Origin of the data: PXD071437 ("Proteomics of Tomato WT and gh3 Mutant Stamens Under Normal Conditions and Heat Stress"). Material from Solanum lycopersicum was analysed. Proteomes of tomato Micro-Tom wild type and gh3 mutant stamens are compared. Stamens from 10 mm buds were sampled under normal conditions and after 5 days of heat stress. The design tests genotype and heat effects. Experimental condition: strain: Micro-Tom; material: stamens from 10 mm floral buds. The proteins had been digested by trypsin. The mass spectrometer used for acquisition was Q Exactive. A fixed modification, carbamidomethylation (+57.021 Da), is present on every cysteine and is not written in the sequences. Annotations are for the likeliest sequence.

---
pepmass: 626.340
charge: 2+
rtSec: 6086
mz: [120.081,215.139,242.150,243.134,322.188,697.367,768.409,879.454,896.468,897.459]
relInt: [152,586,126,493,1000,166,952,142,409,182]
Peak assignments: y2 = 322.188, y5 = 697.367, y6 = 768.409, y7 = 896.468, b2 = 243.134, a2 = 215.139, LQ internal = 242.150, imm F = 120.081
Matches:
* ELLQAFLDFR 99%
Modified residues: none | Formula: C59H90N14O16 | Monoisotopic mass: 1250.6659 Da | Explained intensity: 92% | Bonds covered: 5 of 9 | Protein match: DNA gyrase subunit A, chloroplastic/mitochondrial (LOC101251225, A0A3Q7EN27) | Location: 447-456 | Taxon: Solanum lycopersicum | Measured neutral mass: 1250.665 Da